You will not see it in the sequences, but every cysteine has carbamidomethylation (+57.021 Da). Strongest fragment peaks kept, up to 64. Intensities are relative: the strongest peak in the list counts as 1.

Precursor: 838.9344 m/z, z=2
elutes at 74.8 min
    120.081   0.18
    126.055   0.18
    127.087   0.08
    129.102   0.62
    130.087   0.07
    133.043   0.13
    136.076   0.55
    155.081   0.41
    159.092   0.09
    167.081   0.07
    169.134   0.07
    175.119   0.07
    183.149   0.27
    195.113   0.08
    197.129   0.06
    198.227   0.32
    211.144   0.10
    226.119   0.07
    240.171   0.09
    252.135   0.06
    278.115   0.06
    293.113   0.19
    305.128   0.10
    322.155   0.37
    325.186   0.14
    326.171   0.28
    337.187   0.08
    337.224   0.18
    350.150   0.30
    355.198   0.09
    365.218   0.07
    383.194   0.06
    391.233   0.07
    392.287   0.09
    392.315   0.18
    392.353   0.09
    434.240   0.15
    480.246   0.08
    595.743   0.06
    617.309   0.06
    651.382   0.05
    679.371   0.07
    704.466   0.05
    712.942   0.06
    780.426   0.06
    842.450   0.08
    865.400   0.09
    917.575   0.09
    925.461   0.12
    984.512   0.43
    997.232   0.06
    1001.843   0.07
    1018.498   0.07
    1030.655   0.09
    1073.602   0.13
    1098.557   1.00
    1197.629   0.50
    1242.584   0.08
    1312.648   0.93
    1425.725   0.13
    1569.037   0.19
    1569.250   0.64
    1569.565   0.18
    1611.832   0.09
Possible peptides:
- PGPLDVNFGELLYSR: 99%
PTMs: none | Calculated mass: 1675.8570 Da | Precursor mass error: -1.6 ppm | Cleavages seen: 9 of 14 | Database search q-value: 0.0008 | Measured neutral mass: 1675.854 Da | Residues the ladder does not order: P1-G2, F8-G9, L11-S14
Fragment annotation:
Imm-F	120.081
a2	127.087
Imm-Y	136.076
b2	155.081
y1	175.119
b3	252.135
internal-PLD	326.171
a4	337.224
b4	365.218
internal-GPLD	383.194
b5	480.246
y5	651.382
y6	780.426
y8	984.512
y9	1098.557
y10	1197.629
y11	1312.648
y12	1425.725

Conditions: The sample is from Schistosoma mansoni. Recorded for this sample: material: esophageal fragment; time: adult, 45 days after mouse infection. Proteolysis: trypsin.